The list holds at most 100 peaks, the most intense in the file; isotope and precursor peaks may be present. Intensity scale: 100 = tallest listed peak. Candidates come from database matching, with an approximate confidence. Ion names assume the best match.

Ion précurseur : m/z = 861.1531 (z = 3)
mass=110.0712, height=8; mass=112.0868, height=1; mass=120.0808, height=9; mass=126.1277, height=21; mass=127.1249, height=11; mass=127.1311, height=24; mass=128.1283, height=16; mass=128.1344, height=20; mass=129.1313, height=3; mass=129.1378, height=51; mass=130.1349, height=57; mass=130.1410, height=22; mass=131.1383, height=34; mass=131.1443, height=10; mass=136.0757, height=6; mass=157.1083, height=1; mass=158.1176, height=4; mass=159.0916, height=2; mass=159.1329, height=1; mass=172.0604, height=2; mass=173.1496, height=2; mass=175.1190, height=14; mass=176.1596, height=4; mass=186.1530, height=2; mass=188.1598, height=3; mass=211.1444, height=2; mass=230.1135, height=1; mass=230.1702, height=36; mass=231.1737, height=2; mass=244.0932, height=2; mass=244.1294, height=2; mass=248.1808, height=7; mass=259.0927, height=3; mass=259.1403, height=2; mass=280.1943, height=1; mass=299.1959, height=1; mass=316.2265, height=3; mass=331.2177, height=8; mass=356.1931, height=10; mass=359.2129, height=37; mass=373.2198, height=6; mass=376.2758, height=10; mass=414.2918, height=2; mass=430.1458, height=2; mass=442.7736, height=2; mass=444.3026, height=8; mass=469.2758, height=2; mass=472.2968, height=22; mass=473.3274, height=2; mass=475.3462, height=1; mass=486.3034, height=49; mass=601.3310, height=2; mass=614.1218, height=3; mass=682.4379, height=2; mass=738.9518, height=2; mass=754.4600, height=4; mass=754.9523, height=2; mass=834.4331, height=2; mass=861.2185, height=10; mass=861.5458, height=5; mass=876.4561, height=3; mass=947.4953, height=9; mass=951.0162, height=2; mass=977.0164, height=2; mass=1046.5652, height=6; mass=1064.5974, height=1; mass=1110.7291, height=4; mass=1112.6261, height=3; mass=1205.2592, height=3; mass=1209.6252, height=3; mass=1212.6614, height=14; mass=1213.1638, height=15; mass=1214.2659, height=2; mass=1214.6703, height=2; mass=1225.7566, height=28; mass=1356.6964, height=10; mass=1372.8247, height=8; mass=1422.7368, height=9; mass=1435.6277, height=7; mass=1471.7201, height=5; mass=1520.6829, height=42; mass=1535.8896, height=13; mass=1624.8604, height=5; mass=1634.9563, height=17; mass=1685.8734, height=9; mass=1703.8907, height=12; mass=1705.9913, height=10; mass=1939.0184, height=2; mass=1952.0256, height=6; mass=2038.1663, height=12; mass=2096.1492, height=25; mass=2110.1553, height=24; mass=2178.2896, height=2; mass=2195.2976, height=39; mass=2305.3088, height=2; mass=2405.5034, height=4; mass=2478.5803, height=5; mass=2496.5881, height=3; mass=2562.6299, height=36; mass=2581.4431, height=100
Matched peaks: y1 +R at 175.1190 | y3 +PT at 373.2198 | y4 +L at 486.3034 | y5 +D at 601.3310 | y7 +FQ at 876.4561 | y8 +A at 947.4953 | y9 +V at 1046.5652 | y10 +Y at 1209.6252 | y11 +F at 1356.6964 | y12 +D at 1471.7201 | y16 at 2110.1553 | b1 +[+229.1629]-E at 359.2129 | b2 +I at 472.2968 | b4 +PL at 682.4379 | b6 +AK[+229.1629] at 1110.7291 | b7 +D at 1225.7566 | b8 +F at 1372.8247 | b9 +Y at 1535.8896 | b10 +V at 1634.9563 | b11 +A at 1705.9913 | b14 +FQD at 2096.1492 | y1-H2O at 157.1083 | y2-NH3 at 259.1403 | y3-NH3 at 356.1931 | y4-NH3 at 469.2758 | a1 at 331.2177 | a2 at 444.3026 | precursor at 2581.4431 | int. IP at 211.1444 | int. QD at 244.0932 | imm R-NH3 at 112.0868 | imm F at 120.0808 | imm Y at 136.0757 | cleaved tag at 230.1702 | reporter at 126.1277 | reporter at 127.1249 | reporter at 127.1311 | reporter at 128.1283 | reporter at 128.1344 | reporter at 129.1313 | reporter at 129.1378 | reporter at 130.1349 | reporter at 130.1410 | reporter at 131.1383 | reporter at 131.1443 | cleaved tag isotope at 231.1737
Suggested sequence: [+229.1629]-EIPLAK[+229.1629]DFYVAFQDLPTR
Assignment confidence: very high
Calculated monoisotopic mass: 2580.4358 Da
Intensity explained: 69%
Bond coverage: 13 of 17
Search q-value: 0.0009
From protein: DNA replication licensing factor MCM6 (MCM6, Q14566)
Position in protein: 103-120
Stretches of unproven order: P3-L4, A5-K6, F12-Q13, P16-T17

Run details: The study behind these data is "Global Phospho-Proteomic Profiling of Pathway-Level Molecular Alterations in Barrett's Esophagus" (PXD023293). The sample material stems from Homo sapiens. Recorded for this sample: material: esophageal biopsy; multiplexed: Barrett's esophagus, paired adjacent normal and non-Barrett's control biopsies. Enzyme used for proteolysis: trypsin. The peptides were measured on Q Exactive HF-X. Where isotope peaks gave a fragment's charge, it was converted to its singly charged m/z.